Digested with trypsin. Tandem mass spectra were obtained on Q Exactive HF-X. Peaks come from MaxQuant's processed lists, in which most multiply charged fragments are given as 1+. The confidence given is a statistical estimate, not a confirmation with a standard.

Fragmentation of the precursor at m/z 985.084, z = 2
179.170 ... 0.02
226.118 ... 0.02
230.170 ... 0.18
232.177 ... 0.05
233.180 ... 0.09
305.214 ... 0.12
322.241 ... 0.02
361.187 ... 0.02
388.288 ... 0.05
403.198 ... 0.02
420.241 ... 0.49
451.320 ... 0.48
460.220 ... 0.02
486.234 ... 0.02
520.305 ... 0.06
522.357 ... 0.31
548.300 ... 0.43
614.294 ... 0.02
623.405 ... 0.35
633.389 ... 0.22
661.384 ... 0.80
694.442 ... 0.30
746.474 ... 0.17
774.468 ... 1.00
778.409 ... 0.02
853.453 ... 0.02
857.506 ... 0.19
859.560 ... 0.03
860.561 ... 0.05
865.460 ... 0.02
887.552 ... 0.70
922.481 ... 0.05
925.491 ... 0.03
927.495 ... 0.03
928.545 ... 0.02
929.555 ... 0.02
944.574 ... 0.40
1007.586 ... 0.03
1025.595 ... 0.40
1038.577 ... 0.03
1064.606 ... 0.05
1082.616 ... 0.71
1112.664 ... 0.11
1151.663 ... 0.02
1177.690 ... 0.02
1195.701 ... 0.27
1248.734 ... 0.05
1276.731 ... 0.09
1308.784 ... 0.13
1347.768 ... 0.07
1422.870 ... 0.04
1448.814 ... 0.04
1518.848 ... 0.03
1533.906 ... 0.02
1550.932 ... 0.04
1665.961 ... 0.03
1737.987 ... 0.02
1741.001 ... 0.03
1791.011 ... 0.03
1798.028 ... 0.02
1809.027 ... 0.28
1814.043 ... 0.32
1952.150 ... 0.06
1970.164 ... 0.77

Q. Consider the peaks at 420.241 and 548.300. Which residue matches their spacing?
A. The gap equals 128.059 and corresponds to glutamine (Q), which has a residue mass of 128.059.

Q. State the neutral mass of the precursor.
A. 1968.153 Da, the result of (m/z minus 1.00728) times 2.

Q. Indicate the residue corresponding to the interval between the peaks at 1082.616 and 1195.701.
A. A difference of 113.085 is observed; it matches leucine or isoleucine (L/I), residue mass 113.084.

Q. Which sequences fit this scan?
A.
1. [+304.2071]-DQLLLGPAYATAK[+304.2071] (prob. 0.99)

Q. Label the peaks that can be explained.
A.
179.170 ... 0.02 ?
226.118 ... 0.02 int. GPA
230.170 ... 0.18 ?
232.177 ... 0.05 ?
233.180 ... 0.09 ?
305.214 ... 0.12 cleaved tag
322.241 ... 0.02 ?
361.187 ... 0.02 ?
388.288 ... 0.05 ?
403.198 ... 0.02 int. PAYA
420.241 ... 0.49 b1
451.320 ... 0.48 y1
460.220 ... 0.02 ?
486.234 ... 0.02 ?
520.305 ... 0.06 a2
522.357 ... 0.31 y2
548.300 ... 0.43 b2
614.294 ... 0.02 ?
623.405 ... 0.35 y3
633.389 ... 0.22 a3
661.384 ... 0.80 b3
694.442 ... 0.30 y4
746.474 ... 0.17 a4
774.468 ... 1.00 b4
778.409 ... 0.02 ?
853.453 ... 0.02 ?
857.506 ... 0.19 y5
859.560 ... 0.03 a5
860.561 ... 0.05 ?
865.460 ... 0.02 ?
887.552 ... 0.70 b5
922.481 ... 0.05 ?
925.491 ... 0.03 ?
927.495 ... 0.03 ?
928.545 ... 0.02 y6
929.555 ... 0.02 y6 M+1
944.574 ... 0.40 b6
1007.586 ... 0.03 y7-18
1025.595 ... 0.40 y7
1038.577 ... 0.03 ?
1064.606 ... 0.05 y8-18
1082.616 ... 0.71 y8
1112.664 ... 0.11 b8
1151.663 ... 0.02 ?
1177.690 ... 0.02 y9-18
1195.701 ... 0.27 y9
1248.734 ... 0.05 ?
1276.731 ... 0.09 ?
1308.784 ... 0.13 y10
1347.768 ... 0.07 ?
1422.870 ... 0.04 ?
1448.814 ... 0.04 ?
1518.848 ... 0.03 b12
1533.906 ... 0.02 ?
1550.932 ... 0.04 ?
1665.961 ... 0.03 ?
1737.987 ... 0.02 ?
1741.001 ... 0.03 ?
1791.011 ... 0.03 ?
1798.028 ... 0.02 ?
1809.027 ... 0.28 ?
1814.043 ... 0.32 ?
1952.150 ... 0.06 ?
1970.164 ... 0.77 ?

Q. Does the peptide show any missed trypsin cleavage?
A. No missed cleavages.